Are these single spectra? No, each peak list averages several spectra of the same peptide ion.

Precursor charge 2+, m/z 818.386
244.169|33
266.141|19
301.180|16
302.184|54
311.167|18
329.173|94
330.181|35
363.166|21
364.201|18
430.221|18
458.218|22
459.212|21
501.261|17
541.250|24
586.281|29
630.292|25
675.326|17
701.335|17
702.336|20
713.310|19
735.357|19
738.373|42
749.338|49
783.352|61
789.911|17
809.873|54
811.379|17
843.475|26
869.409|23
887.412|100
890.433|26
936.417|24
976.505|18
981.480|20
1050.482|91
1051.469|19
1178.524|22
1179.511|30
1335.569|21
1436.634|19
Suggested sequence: AKEEQYWAEAEGPK (confident)
Modifications: none; Molecular formula: C73H106N18O25; Calculated mass: 1634.7577 Da; Intensity explained: 63%; Residues whose order the peaks leave open: A1-K2, P13-K14
Fragment matches:
y8 887.412
b3 329.173
y9 1050.482
precursor-NH3²⁺ 809.873
b6 749.338
b3 isotope 330.181
y2 244.169
y10 isotope 1179.511
b5 586.281
y6 630.292
y8-H2O 869.409
b4 458.218
y10 1178.524
b7-H2O²⁺ 459.212
b11 1335.569
y9 isotope 1051.469
y12 1436.634
b3-H2O 311.167
y4 430.221
y5 501.261
y7 701.335
y3 301.180

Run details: Source organism: Zea mays. Frag. method: CID.